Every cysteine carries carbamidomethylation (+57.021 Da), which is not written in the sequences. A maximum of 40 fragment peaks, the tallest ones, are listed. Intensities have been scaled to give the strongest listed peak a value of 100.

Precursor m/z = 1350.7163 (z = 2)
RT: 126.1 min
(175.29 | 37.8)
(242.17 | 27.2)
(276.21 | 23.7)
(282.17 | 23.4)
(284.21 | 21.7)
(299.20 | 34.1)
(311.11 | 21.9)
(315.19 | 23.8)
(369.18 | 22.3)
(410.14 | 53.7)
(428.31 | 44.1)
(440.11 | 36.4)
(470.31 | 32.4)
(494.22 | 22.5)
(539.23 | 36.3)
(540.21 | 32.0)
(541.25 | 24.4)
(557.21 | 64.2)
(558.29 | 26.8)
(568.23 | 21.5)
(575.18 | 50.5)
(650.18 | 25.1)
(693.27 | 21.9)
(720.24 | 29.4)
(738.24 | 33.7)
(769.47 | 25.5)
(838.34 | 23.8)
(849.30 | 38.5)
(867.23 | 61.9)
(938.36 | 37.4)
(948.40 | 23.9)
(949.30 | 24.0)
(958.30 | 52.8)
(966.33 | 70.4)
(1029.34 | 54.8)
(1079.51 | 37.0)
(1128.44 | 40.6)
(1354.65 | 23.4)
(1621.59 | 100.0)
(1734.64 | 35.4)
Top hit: EGLQFYEVIPVALIVAGTQMATGHR
Est. probability: 0.99
Competing matches: none
Mods: none; Chemical formula: C122H194N32O35S; Mass error: +2.8 ppm; Share of listed intensity explained: 63%; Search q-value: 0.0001
Ions assigned: 1621.59 y16, 966.33 b8, 557.21 b5-H2O, 867.23 b7, 1029.34 y10, 410.14 b4-H2O, 958.30 y9, 575.18 b5, 1128.44 y11, 849.30 b7-H2O, 938.36 a8, 1079.51 b9, 738.24 b6, 470.31 y4, 720.24 b6-H2O, 558.29 b5-H2O isotope, 949.30 b8-NH3, 948.40 b8-H2O, 282.17 b3-H2O, 1354.65 y13, 369.18 y3

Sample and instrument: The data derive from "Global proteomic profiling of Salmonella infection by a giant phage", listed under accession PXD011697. This sample is of Salmonella phage SPN3US origin. Experimental condition: material: cells; medium: M9CA medium with glucose. The enzyme used for digestion was trypsin. Spectra were acquired on Orbitrap Fusion Lumos. Fragments were measured at unit resolution, so match them within 0.5 m/z.